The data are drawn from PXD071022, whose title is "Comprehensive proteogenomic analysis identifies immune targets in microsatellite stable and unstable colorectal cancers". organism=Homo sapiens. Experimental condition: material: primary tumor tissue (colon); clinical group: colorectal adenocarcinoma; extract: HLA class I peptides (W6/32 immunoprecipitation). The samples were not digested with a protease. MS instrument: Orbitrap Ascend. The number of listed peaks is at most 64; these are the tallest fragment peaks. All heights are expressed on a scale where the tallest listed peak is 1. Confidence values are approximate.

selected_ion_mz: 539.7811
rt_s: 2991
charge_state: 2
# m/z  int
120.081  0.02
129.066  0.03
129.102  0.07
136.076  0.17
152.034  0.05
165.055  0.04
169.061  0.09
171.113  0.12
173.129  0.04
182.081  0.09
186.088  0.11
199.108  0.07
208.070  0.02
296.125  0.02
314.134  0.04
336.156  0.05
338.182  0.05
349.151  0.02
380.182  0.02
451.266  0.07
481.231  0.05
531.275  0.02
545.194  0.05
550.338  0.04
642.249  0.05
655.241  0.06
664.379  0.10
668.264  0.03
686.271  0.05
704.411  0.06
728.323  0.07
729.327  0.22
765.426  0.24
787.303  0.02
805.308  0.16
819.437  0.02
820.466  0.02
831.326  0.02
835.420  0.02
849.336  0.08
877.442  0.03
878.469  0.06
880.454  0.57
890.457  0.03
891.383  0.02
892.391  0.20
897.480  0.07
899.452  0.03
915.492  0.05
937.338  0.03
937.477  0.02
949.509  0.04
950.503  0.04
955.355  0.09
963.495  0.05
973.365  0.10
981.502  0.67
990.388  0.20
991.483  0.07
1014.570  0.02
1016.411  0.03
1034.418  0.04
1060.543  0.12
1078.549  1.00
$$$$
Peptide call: PTDTNVIRY [50%] or PTDTNVLRY [50%]
Neutral mass: 1077.548 Da
Fragment matches for the leading candidate:
y1: 182.081
y2: 338.182
y3: 451.266
y4: 550.338
y5: 664.379
y6: 765.426
y7: 880.454
y8: 981.502
b2: 199.108
b3: 314.134
b8: 897.480
y8-18: 963.495
b3-18: 296.125
a2: 171.113
prec: 1078.549
Imm-Y: 136.076